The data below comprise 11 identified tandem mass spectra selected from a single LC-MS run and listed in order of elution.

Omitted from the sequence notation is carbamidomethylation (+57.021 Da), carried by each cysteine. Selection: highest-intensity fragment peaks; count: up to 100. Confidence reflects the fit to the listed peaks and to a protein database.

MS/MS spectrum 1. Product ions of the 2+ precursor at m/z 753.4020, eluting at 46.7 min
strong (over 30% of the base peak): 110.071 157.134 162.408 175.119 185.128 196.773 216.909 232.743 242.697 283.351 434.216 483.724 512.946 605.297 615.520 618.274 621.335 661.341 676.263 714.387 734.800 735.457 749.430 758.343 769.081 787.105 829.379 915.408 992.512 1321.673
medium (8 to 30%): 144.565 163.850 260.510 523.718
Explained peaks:
157.134	a2
749.430	y6
992.512	y8
185.128	b2
175.119	y1
661.341	y11++
1321.673	y11
621.335	y5
Assignment: ALETVQDKEAVFR - good, 90%
PTMs: none
Molecular formula: C66H108N18O22
Calculated mass: 1504.7886 Da
Error: +0.6 ppm
Order not shown by the fragments: A1-L2, E3-V5, Q6-D7, E9-F12

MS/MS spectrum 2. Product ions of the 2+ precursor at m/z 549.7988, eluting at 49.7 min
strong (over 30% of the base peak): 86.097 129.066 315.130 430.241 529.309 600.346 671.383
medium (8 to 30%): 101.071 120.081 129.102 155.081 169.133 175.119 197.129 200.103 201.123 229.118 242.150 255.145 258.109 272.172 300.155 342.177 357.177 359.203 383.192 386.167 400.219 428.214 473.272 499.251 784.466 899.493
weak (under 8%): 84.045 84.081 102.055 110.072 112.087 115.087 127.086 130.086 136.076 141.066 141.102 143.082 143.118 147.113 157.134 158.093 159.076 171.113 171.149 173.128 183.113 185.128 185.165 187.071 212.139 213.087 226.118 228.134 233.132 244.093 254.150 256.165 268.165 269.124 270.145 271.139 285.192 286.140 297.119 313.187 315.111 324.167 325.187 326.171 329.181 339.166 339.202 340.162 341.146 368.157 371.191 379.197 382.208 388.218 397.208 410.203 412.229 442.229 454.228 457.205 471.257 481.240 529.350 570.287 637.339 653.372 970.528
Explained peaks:
671.383	y7
600.346	y6
86.097	imm L/I
430.241	y4
529.309	y5
129.066	b2
315.130	b4
101.071	a2
200.103	b3
255.145	y2-NH3
359.203	y3
784.466	y8
428.214	b5
400.219	a5
272.172	y2
300.155	int. ADL
899.493	y9
242.150	int. AAV
175.119	y1
258.109	int. AAD
201.123	int. DL-CO
342.177	y3-NH3
229.118	int. DL
499.251	b6
371.191	int. AADL
171.113	int. AV
410.203	b5-H2O
185.128	int. LA
297.119	b4-H2O
115.087	int. AA-CO
187.071	int. AD
471.257	a6
157.134	int. LA-CO
313.187	int. AAVA
570.287	b7
141.066	int. AS-H2O
481.240	b6-H2O
143.082	int. AA
143.118	int. AV-CO
412.229	y4-H2O
970.528	y10
256.165	int. LAA
112.087	imm R-NH3
329.181	int. AVAS
653.372	y7-H2O
159.076	int. AS
158.093	y1-NH3
Assignment: GAADLAAVASPR - firm, 99%
PTMs: none
Molecular formula: C46H79N15O16
Calculated mass: 1097.5829 Da
Error: +0.1 ppm
Order not shown by the fragments: G1-A2

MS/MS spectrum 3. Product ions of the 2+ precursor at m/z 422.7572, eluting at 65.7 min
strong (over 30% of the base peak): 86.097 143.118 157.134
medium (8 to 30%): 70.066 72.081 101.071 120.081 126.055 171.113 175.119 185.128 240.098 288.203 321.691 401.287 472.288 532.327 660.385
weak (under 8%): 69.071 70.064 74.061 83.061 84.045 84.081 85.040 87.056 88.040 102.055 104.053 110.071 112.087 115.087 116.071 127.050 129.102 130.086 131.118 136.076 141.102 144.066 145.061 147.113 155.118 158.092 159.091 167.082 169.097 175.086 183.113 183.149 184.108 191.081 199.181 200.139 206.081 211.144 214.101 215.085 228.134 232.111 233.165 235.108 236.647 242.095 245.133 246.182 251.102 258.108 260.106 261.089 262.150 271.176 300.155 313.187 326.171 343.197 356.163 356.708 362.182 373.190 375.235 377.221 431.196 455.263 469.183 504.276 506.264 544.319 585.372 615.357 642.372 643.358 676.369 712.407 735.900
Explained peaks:
86.097	imm L/I
157.134	a2
660.385	y5
532.327	y4
175.119	y1
101.071	imm Q
401.287	y3
288.203	y2
185.128	b2
84.045	imm Q-NH3
643.358	y5-NH3
313.187	b3
271.176	y2-NH3
104.053	imm M
158.092	y1-NH3
112.087	imm R-NH3
260.106	int. QM
373.190	int. IQM
232.111	int. QM-CO
245.133	int. ML
Assignment: AIQMLLR - good, 95%
PTMs: none
Molecular formula: C37H69N11O9S
Calculated mass: 843.5000 Da
Error: -0.2 ppm
Order not shown by the fragments: A1-I2

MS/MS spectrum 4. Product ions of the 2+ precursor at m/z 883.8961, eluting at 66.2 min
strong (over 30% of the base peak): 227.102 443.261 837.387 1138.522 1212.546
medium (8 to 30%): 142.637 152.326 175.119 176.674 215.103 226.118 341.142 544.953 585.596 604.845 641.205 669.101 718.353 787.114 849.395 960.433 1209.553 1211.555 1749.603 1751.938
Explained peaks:
837.387	y7
1138.522	y10
1209.553	y11
175.119	y1
215.103	b2
Assignment: VDVDEASDVSSSCQIR - good, 90%
PTMs: only the fixed ones
Molecular formula: C69H115N21O31S
Calculated mass: 1765.7789 Da
Error: -0.7 ppm
Order not shown by the fragments: V1-D2, V3-E5, S7-V9, S10-I15

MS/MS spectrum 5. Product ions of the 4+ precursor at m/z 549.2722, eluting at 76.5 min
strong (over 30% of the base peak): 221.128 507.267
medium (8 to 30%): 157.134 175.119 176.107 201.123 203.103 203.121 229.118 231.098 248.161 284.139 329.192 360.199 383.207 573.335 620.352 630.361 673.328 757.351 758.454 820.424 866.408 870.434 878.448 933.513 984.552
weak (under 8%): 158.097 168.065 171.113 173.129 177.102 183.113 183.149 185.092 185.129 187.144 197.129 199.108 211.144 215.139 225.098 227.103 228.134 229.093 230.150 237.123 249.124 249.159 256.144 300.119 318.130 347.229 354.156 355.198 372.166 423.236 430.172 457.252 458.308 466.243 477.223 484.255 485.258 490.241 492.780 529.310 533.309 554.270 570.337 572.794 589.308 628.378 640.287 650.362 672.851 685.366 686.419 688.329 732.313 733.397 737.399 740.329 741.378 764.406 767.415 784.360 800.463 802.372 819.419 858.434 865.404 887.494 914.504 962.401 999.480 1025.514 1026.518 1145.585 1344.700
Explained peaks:
221.128	a2
630.361	y5
984.552	y8
248.161	y2
383.207	int. PWV
758.454	y6
249.124	b2
737.399	int. PEKPWV
741.378	y12++
355.198	int. PEK
858.434	y14++
318.130	int. TES
372.166	int. SFH
347.229	y3
492.780	y8++
1344.700	y11
230.150	y2-H2O
672.851	y11++
572.794	y9++
887.494	y7
533.309	y4
300.119	int. TES-H2O
354.156	int. SFH-H2O
484.255	int. PWVT
Assignment: TFTESFHSLCPEKPWVTK - firm, 99%
PTMs: only the fixed ones
Molecular formula: C101H148N24O29S
Calculated mass: 2193.0565 Da
Error: +1.5 ppm
Order not shown by the fragments: T1-F2, T3-E4, S5-F6, S8-L9, T17-K18

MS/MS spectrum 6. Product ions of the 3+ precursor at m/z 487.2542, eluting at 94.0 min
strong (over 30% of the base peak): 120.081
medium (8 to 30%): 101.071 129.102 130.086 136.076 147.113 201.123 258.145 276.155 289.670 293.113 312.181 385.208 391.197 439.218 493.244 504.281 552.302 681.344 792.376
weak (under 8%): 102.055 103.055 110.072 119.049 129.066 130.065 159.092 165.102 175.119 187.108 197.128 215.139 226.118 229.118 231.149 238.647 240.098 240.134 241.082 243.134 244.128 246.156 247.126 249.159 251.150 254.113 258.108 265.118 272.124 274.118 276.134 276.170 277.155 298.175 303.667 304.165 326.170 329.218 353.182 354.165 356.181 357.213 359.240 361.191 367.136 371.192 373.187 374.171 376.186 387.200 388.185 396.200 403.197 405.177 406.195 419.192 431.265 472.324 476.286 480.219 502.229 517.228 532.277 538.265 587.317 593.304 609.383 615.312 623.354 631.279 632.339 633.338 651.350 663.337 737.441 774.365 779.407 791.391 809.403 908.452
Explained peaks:
120.081	imm F
439.218	y3
136.076	imm Y
129.102	y1-H2O
147.113	y1
258.145	y2-H2O
681.344	y5
552.302	y4
792.376	y6-NH3
276.155	y2
504.281	b4
391.197	b3
101.071	imm Q
130.086	y1-NH3
201.123	int. DI-CO
293.113	int. YE
476.286	a4
102.055	imm E
276.170	b2
265.118	int. YE-CO
249.159	int. IY-CO
215.139	int. EI-CO
663.337	y5-H2O
651.350	b5
277.155	int. IY
229.118	int. DI
243.134	int. EI
809.403	y6
258.108	int. QE
276.134	int. FQ
623.354	a5
373.187	b3-H2O
357.213	int. KDI
406.195	int. EIY
371.192	int. QEI
376.186	int. DIF
244.128	b4-NH3++
396.200	y6-H2O++
240.098	int. QE-H2O
374.171	b3-NH3
388.185	int. EIY-H2O
405.177	int. FQE
779.407	b6
908.452	b7
791.391	y6-H2O
353.182	int. QEI-H2O
633.338	b5-H2O
Assignment: FKDIFQEIYEK - firm, 99%
PTMs: none
Molecular formula: C70H102N14O20
Calculated mass: 1458.7395 Da
Error: +0.9 ppm
Order not shown by the fragments: F1-K2

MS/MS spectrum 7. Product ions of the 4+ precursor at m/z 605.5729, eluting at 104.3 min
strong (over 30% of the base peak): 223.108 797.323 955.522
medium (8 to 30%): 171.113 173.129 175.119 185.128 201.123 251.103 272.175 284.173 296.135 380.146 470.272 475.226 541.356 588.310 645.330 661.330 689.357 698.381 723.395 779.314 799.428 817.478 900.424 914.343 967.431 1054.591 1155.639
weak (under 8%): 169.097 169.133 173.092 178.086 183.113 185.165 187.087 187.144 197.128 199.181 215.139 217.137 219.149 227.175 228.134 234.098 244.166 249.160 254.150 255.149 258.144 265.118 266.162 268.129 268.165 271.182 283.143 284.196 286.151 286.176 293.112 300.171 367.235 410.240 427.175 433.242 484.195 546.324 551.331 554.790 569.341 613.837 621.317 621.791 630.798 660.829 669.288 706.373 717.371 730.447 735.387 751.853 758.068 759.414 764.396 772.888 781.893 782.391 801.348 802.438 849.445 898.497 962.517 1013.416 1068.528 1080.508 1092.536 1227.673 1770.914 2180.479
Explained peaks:
955.522	y9
797.323	b8
799.428	y7
284.173	y2
967.431	b10
1155.639	y11
470.272	y4
296.135	b3
779.314	b8-H2O
698.381	y6
1054.591	y10
898.497	y8
284.196	int. IGL
613.837	y12++
258.144	int. TVG
427.175	b4
484.195	b5
551.331	y5-H2O
1080.508	b11
266.162	y2-H2O
286.176	int. LAT
569.341	y5
300.171	y8+++
268.165	int. LAT-H2O
Assignment: GTHMGPSEIGLLATVGVTEVSVHK - firm, 99%
PTMs: none
Molecular formula: C105H175N29O34S
Calculated mass: 2418.2577 Da
Error: +2.0 ppm
Order not shown by the fragments: G1-H3, P6-E8, I9-G10, S21-V22, H23-K24

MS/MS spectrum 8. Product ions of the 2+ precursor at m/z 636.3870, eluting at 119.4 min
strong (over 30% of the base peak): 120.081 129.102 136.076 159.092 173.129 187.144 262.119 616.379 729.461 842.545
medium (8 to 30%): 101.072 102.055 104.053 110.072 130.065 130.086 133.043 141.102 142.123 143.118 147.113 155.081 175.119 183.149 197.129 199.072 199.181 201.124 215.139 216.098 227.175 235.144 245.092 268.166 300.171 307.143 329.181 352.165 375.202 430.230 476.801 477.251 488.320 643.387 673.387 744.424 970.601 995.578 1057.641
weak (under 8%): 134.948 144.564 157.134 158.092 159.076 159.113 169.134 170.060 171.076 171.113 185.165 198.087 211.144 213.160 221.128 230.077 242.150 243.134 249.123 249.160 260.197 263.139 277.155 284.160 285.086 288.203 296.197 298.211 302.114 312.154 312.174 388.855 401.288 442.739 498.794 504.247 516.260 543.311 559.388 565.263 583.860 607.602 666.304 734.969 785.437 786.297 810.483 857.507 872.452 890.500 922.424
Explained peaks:
729.461	y6
616.379	y5
842.545	y7
187.144	a2
215.139	b2
101.072	imm Q
175.119	y1
1057.641	y9
197.129	b2-H2O
488.320	y4
970.601	y8
329.181	int. SQL
430.230	b4
476.801	y8-H2O++
401.288	y3
284.160	b3-H2O
158.092	y1-NH3
288.203	y2
543.311	b5
Assignment: LTSQLLQSLLR - firm, 99%
PTMs: none
Molecular formula: C56H102N16O17
Calculated mass: 1270.7609 Da
Error: -1.1 ppm
Order not shown by the fragments: L1-T2

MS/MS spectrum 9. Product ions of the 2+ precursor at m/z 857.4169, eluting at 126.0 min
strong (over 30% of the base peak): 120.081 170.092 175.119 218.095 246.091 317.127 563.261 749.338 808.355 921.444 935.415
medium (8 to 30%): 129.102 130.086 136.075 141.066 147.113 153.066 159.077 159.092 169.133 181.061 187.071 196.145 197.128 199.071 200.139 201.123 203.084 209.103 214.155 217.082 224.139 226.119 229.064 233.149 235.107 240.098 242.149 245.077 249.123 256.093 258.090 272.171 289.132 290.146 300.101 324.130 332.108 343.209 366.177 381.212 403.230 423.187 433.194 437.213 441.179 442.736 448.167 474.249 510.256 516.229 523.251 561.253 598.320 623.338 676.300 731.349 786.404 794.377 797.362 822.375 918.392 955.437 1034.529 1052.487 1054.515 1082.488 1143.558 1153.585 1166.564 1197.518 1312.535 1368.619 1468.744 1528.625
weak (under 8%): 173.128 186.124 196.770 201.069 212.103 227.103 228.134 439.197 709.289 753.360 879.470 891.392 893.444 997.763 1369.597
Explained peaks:
317.127	b3
246.091	b2
218.095	a2
448.167	b4
561.253	b5
229.064	b2-NH3
233.149	y2
300.101	b3-NH3
1468.744	y13
324.130	int. AHD
1153.585	y10
289.132	a3
366.177	int. HDI
437.213	int. AHDI
598.320	y5
1054.515	y9
Assignment: NMAMLVEQQAHDILT - firm, 99%
PTMs: none
Molecular formula: C72H120N20O24S2
Calculated mass: 1712.8226 Da
Error: -1.9 ppm
Order not shown by the fragments: N1-M2, E7-A10, H11-I13, L14-T15

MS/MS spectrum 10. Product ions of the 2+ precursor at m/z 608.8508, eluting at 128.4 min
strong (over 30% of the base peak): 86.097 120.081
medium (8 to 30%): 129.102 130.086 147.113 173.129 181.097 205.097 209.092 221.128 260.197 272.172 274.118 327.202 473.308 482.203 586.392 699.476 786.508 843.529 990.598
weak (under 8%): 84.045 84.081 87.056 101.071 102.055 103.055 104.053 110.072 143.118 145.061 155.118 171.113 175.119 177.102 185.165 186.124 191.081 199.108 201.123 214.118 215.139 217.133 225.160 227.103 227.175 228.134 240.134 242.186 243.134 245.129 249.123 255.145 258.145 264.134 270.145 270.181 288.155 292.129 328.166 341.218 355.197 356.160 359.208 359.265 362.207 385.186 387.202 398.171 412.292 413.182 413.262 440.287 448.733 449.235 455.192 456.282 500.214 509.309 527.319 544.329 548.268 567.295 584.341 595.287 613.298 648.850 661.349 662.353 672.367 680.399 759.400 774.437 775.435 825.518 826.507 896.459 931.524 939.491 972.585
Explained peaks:
120.081	imm F
86.097	imm L/I
843.529	y8
586.392	y5
209.092	b2-H2O
147.113	y1
473.308	y4
274.118	int. FGS-H2O
260.197	y2
699.476	y6
786.508	y7
990.598	y9
327.202	int. LNV
129.102	y1-H2O
205.097	int. FG
173.129	int. SI-CO
130.086	y1-NH3
84.081	imm K-NH3
359.265	y3
413.182	b4-H2O
228.134	int. LN
292.129	int. FGS
500.214	b5-H2O
199.108	a2
102.055	a1
84.045	imm E-H2O
440.287	int. ILNV
341.218	int. ILN
177.102	int. FG-CO
217.133	int. PF-CO
356.160	b3-H2O
201.123	int. SI
214.118	int. NV
825.518	y8-H2O
145.061	int. GS
456.282	y4-NH3
242.186	y2-H2O
227.103	b2
186.124	int. NV-CO
258.145	int. GSI
227.175	int. IL
87.056	imm N
544.329	y10++
240.134	int. GSI-H2O
245.129	int. PF
939.491	b9-H2O
826.507	y8-NH3
972.585	y9-H2O
613.298	b6-H2O
413.262	y8-H2O++
Assignment: EPFGSILNVLK - firm, 99%
PTMs: none
Molecular formula: C57H93N13O16
Calculated mass: 1215.6863 Da
Error: +0.6 ppm
Order not shown by the fragments: none

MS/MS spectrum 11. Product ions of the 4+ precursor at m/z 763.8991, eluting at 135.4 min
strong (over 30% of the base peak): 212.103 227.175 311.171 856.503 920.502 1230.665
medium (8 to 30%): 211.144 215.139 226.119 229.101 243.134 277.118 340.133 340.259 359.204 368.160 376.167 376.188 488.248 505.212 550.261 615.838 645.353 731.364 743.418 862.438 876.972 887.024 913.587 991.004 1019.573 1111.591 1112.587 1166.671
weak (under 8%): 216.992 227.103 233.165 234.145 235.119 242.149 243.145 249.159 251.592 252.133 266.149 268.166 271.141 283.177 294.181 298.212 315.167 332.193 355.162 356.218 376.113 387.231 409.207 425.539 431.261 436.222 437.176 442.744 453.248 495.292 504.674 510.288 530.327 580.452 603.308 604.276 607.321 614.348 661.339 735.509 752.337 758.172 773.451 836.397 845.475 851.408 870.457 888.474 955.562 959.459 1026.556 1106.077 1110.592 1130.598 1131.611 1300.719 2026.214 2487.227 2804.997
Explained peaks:
227.175	b2
991.004	y18++
1112.587	y10-H2O
340.259	b3
645.353	y6
888.474	y8
530.327	y5
1131.611	y10 M+1
332.193	y3
1130.598	y10
2487.227	y22
1300.719	y12
315.167	y3-NH3
773.451	y7
431.261	y4
387.231	y7++
Assignment: LLLEPMFEVPHSDIMAVELDKDVVQGK - good, 90%
PTMs: none
Molecular formula: C137H222N32O42S2
Calculated mass: 3051.5661 Da
Error: +0.4 ppm
Order not shown by the fragments: E4-P5, M6-V9, P10-M15, A16-V17, E18-L19, Q25-K27
Likely co-fragmented peptide: LPGPKPLPLIGNVLEVGNKPYLSLTAMSK (4+), giving b2 211.144, y2 234.145, b3 268.166, y4 436.222, b9 913.587, y10 1110.592

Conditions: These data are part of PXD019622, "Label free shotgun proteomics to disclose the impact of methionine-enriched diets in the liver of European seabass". Organism(s): Dicentrarchus labrax. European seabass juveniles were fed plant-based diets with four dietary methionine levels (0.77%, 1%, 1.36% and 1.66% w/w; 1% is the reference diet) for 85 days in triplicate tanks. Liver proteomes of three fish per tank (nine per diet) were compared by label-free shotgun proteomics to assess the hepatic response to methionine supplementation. Experimental condition: material: liver; time: 85 days of feeding. Digestion was done with trypsin. Instrument for these spectra: Q Exactive.